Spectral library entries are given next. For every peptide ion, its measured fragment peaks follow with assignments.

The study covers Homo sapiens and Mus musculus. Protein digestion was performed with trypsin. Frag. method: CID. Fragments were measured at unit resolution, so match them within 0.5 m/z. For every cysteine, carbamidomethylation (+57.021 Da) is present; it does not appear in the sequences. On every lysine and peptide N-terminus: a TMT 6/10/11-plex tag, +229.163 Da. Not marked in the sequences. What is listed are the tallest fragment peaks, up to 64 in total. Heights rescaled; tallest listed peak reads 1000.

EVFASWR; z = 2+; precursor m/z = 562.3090
159.08   51 <imm. W>
175.02   235 <y1>
228.97   57
230.14   227
246.06   47
248.17   165
273.98   77
299.03   58
326.96   98
331.15   224 <a1>
344.10   236 <y2-NH3>
346.93   121
359.14   564 <b1>
361.18   84 <y2>
413.26   46
430.14   134 <a2 or y3-H2O>
431.07   116
448.20   92 <y3>
458.22   347 <b2>
461.18   56
466.27   61
500.68   48
502.40   51
509.78   91
519.19   148 <y4>
532.08   47
538.36   61
539.43   49
541.02   116
544.37   75
547.43   331
553.38   649 <p-H2O++>
556.50   71
605.30   435 <b3>
606.33   58 <b3 13C>
614.65   81
625.56   66
661.83   61
666.18   390 <y5>
667.07   772
676.26   812 <b4>
677.45   241 <b4 13C>
691.61   86
696.93   235
697.73   109
745.30   350 <b5-H2O>
746.72   59
763.39   1000 <b5>
764.39   153 <b5 13C>
765.24   696 <y6>
766.46   228
778.09   99
894.30   197
895.27   86
921.40   125 <a6>
922.45   47
931.58   319
949.26   167
950.28   73
965.31   298
966.37   681
967.32   498
968.36   458
969.52   478
ID confidence: 99%

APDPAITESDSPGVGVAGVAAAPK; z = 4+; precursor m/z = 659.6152
376.26   37 <y1>
397.63   61
433.14   37
439.20   141
448.17   50
472.11   38
473.19   855 <y2>
474.20   212 <y2 13C>
504.03   322
512.76   125 <b8++>
513.71   48
520.07   54
527.87   29
544.27   142 <y3>
545.31   35 <y3 13C>
556.34   179 <b9++>
557.65   26
597.18   26
598.92   45
604.90   32
613.88   91 <y12++ or b10++>
615.53   136 <y4>
635.93   27
641.24   40
642.25   26
643.34   40
644.97   97
648.15   87
649.23   36
650.67   120
651.49   43
668.70   106
674.57   196
676.46   34
681.24   75 <b5>
682.36   28 <b5 13C>
685.43   36
686.29   59 <y5>
692.24   242
693.20   39
698.28   450
705.21   83 <y14++>
705.87   121
710.18   43
716.18   453
721.91   1000
754.31   28
762.66   84
763.43   129 <y15++>
779.37   37
783.93   84 <b14++>
785.07   45
794.39   166 <b6>
795.33   72 <b6 13C>
806.63   422 <y16++>
850.77   121
871.08   69 <y17++>
895.36   28 <b7>
921.21   34
921.86   40
976.07   36
1024.45   46 <b8>
1082.07   34 <b22++>
1139.34   34
ID confidence: 99%

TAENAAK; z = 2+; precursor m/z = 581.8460
173.25   18
175.43   17
176.26   18
230.10   208
231.31   36
287.24   46
303.35   48
331.25   105 <b1>
332.15   18
374.12   26 <a2>
376.16   207 <y1>
377.01   22 <y1 13C>
384.12   27 <b2-H2O>
402.18   86 <b2>
420.42   25
447.20   195 <y2>
448.46   19
480.42   59
487.68   18
503.08   72 <a3>
504.71   28
518.21   133 <y3>
519.26   23 <y3 13C>
529.07   17
531.07   259 <b3>
532.16   38 <b3 13C>
545.06   17
547.91   15
550.62   31
551.63   38
558.80   22
559.92   260
563.31   35
563.99   85
572.99   1000 <p-H2O++>
615.10   22
617.38   17
632.56   376 <y4>
645.30   137 <b4>
688.12   28
716.63   145
743.25   58 <y5-H2O>
744.39   18
746.53   21
761.27   117 <y5>
762.43   21 <y5 13C>
771.55   16
787.33   165 <b6>
788.36   35 <b6 13C>
805.34   41
832.45   227 <y6>
833.66   50
915.36   19
933.31   145
934.23   48
969.37   23
987.51   23
988.52   26
990.34   78
1004.51   156
1005.38   301
1006.32   217
1007.44   199
1008.72   333
ID confidence: 99%

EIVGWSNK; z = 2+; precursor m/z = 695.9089
230.20   268
331.15   127 <a1>
359.08   328 <b1>
376.34   165
444.25   88 <a2>
472.12   319 <b2>
473.34   156
490.26   109 <y2>
571.16   351 <b3>
572.09   141 <b3 13C>
577.19   241 <y3>
578.26   76 <y3 13C>
618.30   126
628.14   224 <b4>
632.16   88
655.98   74
660.93   66
662.51   67
663.58   124
664.60   118
668.96   95
670.14   101
674.53   381
676.04   113
677.60   228
678.57   82
680.52   111
681.14   116
681.93   75
683.65   132
684.52   276
685.84   93
687.16   1000 <p-H2O++>
689.12   87
763.34   204 <y4>
769.83   65
785.25   86
786.34   234 <a5>
787.47   100
798.06   61
802.45   134
805.62   62
808.32   67
814.21   148 <b5>
819.44   113
820.32   524 <y5>
821.08   165
821.89   150
830.53   63
901.44   81 <b6>
919.37   511 <y6>
920.19   90 <y6 13C>
920.88   72
1015.26   146 <b7>
1016.38   85 <b7 13C>
1032.44   176 <y7>
1033.41   175
1161.51   75
1232.43   115
1233.47   297
1234.53   89
1235.44   275
1236.53   271
1237.51   75
ID confidence: 99%

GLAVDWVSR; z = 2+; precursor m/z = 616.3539
230.17   26
245.22   13
262.11   18
287.26   26 <b1>
301.04   18
302.03   11
359.24   11
372.33   19
400.16   54 <b2>
401.02   15 <b2 13C>
416.22   16
417.16   17
471.14   60 <b3>
472.30   13 <b3 13C>
510.04   14
513.13   20
529.14   30 <y4-H2O>
530.20   22
547.14   872 <y4>
548.15   181 <y4 13C>
570.24   58 <b4>
571.09   11 <b4 13C>
584.22   26
585.80   12
588.13   15
593.47   12
594.63   27
595.53   20
597.71   11
598.65   15
600.73   11
603.45   14
607.53   217 <p-H2O++>
610.00   12
656.56   15
662.44   29
670.83   11
684.44   37
685.41   1000 <b5>
687.95   13
761.39   21 <y6>
815.24   17
816.57   34
832.38   65 <y7>
841.37   14
846.17   29
871.37   74 <b6>
872.52   31 <b6 13C>
903.55   11
931.29   31
945.44   15
970.39   65 <b7>
971.38   11 <b7 13C>
1002.43   22
1003.54   23
1039.43   15
1057.53   38 <b8>
1058.71   27 <b8 13C>
1073.35   52
1074.38   54
1075.27   54
1076.43   64
1077.33   67
1078.67   20
ID confidence: 99%

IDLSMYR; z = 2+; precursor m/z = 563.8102
175.08   67 <y1>
206.05   48
230.12   145
314.14   52
315.17   94 <a1>
321.07   108 <y2-NH3>
338.07   36 <y2>
343.09   84 <b1>
376.07   49
378.74   133
435.27   154
452.02   33
457.02   34
458.18   954 <b2>
459.16   113 <b2 13C>
476.89   138
485.59   48
491.34   84
537.16   34
538.07   33
539.29   59 <y4-NH3>
540.88   84
542.02   83
542.82   55
543.58   32
546.14   53
548.66   56
549.78   139
551.74   106
552.54   69
554.81   382 <p-H2O++>
556.18   68 <y4>
557.90   366
571.17   62 <b3>
591.04   56
592.08   185
600.17   46
627.14   55
640.08   78
651.68   38
658.21   278 <b4>
659.57   47
669.34   1000 <y5>
670.53   133 <y5 13C>
689.47   131
720.37   65
756.32   36
761.33   48
766.26   34 <y6-H2O>
767.28   32
771.36   107 <b5-H2O>
784.45   218 <y6>
789.47   388 <b5>
790.84   36
821.34   71
897.29   62
924.31   50
952.34   233 <b6>
953.63   76
968.33   84
969.34   179
970.45   171
971.39   171
972.36   146
ID confidence: 99%